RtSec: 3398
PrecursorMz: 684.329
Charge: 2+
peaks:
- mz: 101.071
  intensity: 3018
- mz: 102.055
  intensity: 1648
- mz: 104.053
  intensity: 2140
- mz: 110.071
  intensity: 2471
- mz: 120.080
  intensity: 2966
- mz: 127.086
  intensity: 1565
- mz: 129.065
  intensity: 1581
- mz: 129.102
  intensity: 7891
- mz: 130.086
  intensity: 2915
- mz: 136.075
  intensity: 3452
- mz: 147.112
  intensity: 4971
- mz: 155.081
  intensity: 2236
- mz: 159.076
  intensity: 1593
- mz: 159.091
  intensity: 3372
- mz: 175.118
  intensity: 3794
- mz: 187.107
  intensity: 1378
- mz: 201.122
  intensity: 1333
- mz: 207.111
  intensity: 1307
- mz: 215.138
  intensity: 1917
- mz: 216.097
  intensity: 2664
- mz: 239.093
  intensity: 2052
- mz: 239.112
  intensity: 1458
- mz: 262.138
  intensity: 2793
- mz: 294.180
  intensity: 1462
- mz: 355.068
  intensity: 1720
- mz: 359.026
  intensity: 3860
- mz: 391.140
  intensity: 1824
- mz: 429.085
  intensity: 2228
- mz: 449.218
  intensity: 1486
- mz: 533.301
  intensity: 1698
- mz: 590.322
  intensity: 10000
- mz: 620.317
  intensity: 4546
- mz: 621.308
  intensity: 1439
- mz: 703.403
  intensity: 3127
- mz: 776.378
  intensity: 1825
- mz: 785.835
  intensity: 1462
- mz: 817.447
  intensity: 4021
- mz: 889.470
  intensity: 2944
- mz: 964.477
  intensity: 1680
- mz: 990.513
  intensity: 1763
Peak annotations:
175.118,y1 +R
533.301,y5
590.322,y6 +G
703.403,y7 +L
817.447,y8 +N
964.477,y9 +M(ox)
159.076,b2 +TG
104.053,immonium M
Assignment: TGSGTM(ox)NLGGSLTR (confidence 90%)
Formula: C53H94N18O22S | Theoretical neutral mass: 1366.6511 Da | Share of listed intensity explained: 26% | Backbone bonds with an ion: 7 of 13 | Protein match: F-actin-capping protein subunit beta (CAPZB, A0A671TJJ0) | Location: 190-203 | Taxon: Sparus aurata | Stretches of unproven order: T1-G2, S3-T5, G10-T13

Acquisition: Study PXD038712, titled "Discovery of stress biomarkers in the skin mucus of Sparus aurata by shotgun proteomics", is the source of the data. Species of origin: Sparus aurata. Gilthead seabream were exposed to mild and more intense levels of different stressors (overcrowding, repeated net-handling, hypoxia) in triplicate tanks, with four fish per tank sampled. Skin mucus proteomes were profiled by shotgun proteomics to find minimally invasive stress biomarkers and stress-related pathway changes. Experimental condition: material: skin mucus; treatment: hypoxia. Digestion was done with trypsin. The mass spectrometer used for acquisition was Q Exactive.